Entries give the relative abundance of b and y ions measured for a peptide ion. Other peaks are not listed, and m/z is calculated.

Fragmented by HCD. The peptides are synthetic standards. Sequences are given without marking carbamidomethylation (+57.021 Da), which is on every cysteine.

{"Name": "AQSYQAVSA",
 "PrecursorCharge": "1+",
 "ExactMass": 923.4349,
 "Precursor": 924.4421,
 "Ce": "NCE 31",
 "x": [200.103, 287.135, 450.198, 475.251, 578.257, 649.294, 748.362],
 "intensity": [91.0, 59.0, 100.0, 10.0, 25.0, 51.0, 15.0],
 "ion": ["b2", "b3", "b4", "y5", "b5", "b6", "b7"]}

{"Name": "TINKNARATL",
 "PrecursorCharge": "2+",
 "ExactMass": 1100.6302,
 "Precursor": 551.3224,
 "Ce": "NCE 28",
 "x": [132.102, 215.139, 233.150, 329.182, 387.235, 399.733, 435.251, 444.257, 457.277, 460.288, 485.775, 500.799, 531.325, 571.320, 645.368, 773.463, 798.458, 869.495, 887.506],
 "intensity": [2.0, 31.0, 2.0, 9.0, 5.0, 4.0, 6.0, 100.0, 3.0, 4.0, 17.0, 12.0, 13.0, 4.0, 56.0, 30.0, 1.0, 3.0, 97.0],
 "ion": ["y1", "b2", "y2", "b3", "y7²⁺", "b7²⁺", "b8²⁺", "y8²⁺", "b4", "y4", "b9²⁺", "y9²⁺", "y5", "b5", "y6", "y7", "b7", "b8", "y8"]}

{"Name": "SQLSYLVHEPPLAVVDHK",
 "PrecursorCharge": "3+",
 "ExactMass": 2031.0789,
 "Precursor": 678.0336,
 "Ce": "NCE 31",
 "x": [147.113, 216.098, 284.172, 329.182, 399.199, 416.214, 439.758, 488.285, 498.267, 597.336, 621.336, 668.373, 670.870, 727.412, 781.457, 808.943, 852.459, 878.509, 909.001, 975.562, 1104.605, 1241.664, 1340.732, 1534.826],
 "intensity": [11.0, 71.0, 42.0, 7.0, 17.0, 2.0, 3.0, 21.0, 13.0, 12.0, 18.0, 19.0, 8.0, 9.0, 6.0, 12.0, 28.0, 13.0, 30.0, 100.0, 19.0, 17.0, 3.0, 5.0],
 "ion": ["y1", "b2", "y2", "b3", "y3", "b4", "y8²⁺", "y9²⁺", "y4", "y5", "y11²⁺", "y6", "y12²⁺", "y13²⁺", "y7", "y14²⁺", "y15²⁺", "y8", "y16²⁺", "y9", "y10", "y11", "y12", "b14"]}

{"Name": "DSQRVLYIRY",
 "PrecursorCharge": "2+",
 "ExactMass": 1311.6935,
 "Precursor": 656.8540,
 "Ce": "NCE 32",
 "x": [182.081, 338.182, 451.266, 487.226, 555.825, 566.317, 586.294, 599.341, 614.330, 699.378, 727.414, 826.482, 862.442, 975.526],
 "intensity": [7.5, 5.0, 5.0, 7.5, 2.5, 22.5, 5.0, 100.0, 12.5, 12.5, 17.5, 17.5, 17.5, 10.0],
 "ion": ["y1", "y2", "y3", "b4", "y8²⁺", "b9²⁺", "b5", "y9²⁺", "y4", "b6", "y5", "y6", "b7", "b8"]}

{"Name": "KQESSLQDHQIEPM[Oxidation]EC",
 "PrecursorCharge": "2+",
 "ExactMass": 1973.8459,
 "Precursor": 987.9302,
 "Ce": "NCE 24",
 "x": [257.161, 308.091, 386.203, 455.126, 473.235, 552.179, 560.267, 673.352, 681.222, 712.344, 760.871, 794.306, 801.410, 834.388, 898.910, 916.437, 922.365, 923.883, 1053.496, 1059.423, 1174.450, 1181.555, 1294.639, 1302.509, 1423.681, 1502.625, 1589.657, 1718.700],
 "intensity": [2.0, 2.0, 4.0, 5.0, 2.0, 100.0, 2.0, 3.0, 16.0, 3.0, 2.0, 3.0, 5.0, 13.0, 37.0, 11.0, 5.0, 6.0, 7.0, 7.0, 3.0, 8.0, 18.0, 2.0, 51.0, 1.0, 2.0, 2.0],
 "ion": ["b2", "y2", "b3", "y3", "b4", "y4", "b5", "b6", "y5", "b12²⁺", "b13²⁺", "y6", "b7", "b14²⁺", "b15²⁺", "b8", "y7", "y15²⁺", "b9", "y8", "y9", "b10", "b11", "y10", "b12", "y12", "y13", "y14"]}

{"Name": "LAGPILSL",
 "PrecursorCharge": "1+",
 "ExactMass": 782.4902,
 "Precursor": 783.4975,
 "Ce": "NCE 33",
 "x": [132.102, 219.134, 242.150, 332.218, 339.203, 452.287, 542.355, 565.371, 599.376, 652.403, 670.413],
 "intensity": [2.0, 7.0, 10.0, 12.0, 51.0, 100.0, 19.0, 29.0, 17.0, 7.0, 5.0],
 "ion": ["y1", "y2", "b3", "y3", "b4", "b5", "y5", "b6", "y6", "b7", "y7"]}

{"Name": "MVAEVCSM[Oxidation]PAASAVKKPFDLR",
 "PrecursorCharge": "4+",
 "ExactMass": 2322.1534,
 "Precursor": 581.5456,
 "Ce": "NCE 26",
 "x": [231.116, 288.203, 302.153, 431.196, 467.273, 516.285, 530.264, 580.843, 598.639, 616.362, 631.662, 647.351, 651.880, 674.676, 690.295, 698.355, 700.406, 731.378, 773.924, 775.446, 777.327, 817.440, 897.456, 903.541, 924.362, 946.990],
 "intensity": [20.0, 24.0, 4.0, 7.0, 17.0, 3.0, 4.0, 3.0, 11.0, 17.0, 13.0, 8.0, 5.0, 3.0, 3.0, 15.0, 100.0, 2.0, 5.0, 3.0, 4.0, 18.0, 18.0, 3.0, 3.0, 6.0],
 "ion": ["b2", "y2", "b3", "b4", "y13³⁺", "y14³⁺", "b5", "y10²⁺", "y16³⁺", "y11²⁺", "y17³⁺", "y5", "y12²⁺", "y18³⁺", "b6", "y19³⁺", "y13²⁺", "y20³⁺", "y14²⁺", "y6", "b7", "y15²⁺", "y16²⁺", "y7", "b8", "y17²⁺"]}

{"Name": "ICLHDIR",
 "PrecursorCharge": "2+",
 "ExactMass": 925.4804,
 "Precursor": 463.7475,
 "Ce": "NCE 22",
 "x": [175.119, 270.648, 274.122, 288.203, 327.190, 387.206, 403.230, 407.205, 524.265, 540.289, 639.292, 653.373, 752.376, 813.404],
 "intensity": [5.0, 3.0, 47.0, 100.0, 14.0, 9.0, 12.0, 77.0, 7.0, 38.0, 77.0, 84.0, 3.0, 22.0],
 "ion": ["y1", "y4²⁺", "b2", "y2", "y5²⁺", "b3", "y3", "y6²⁺", "b4", "y4", "b5", "y5", "b6", "y6"]}

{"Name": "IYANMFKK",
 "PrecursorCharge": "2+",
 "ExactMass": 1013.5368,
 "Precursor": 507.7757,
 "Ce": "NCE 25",
 "x": [147.113, 275.208, 277.155, 348.192, 369.702, 422.276, 451.234, 462.235, 553.317, 593.275, 667.360, 738.397, 868.439, 901.460],
 "intensity": [7.0, 4.0, 29.0, 4.0, 2.0, 3.0, 26.0, 3.0, 4.0, 1.0, 12.0, 100.0, 1.0, 49.0],
 "ion": ["y1", "y2", "b2", "b3", "y6²⁺", "y3", "y7²⁺", "b4", "y4", "b5", "y5", "y6", "b7", "y7"]}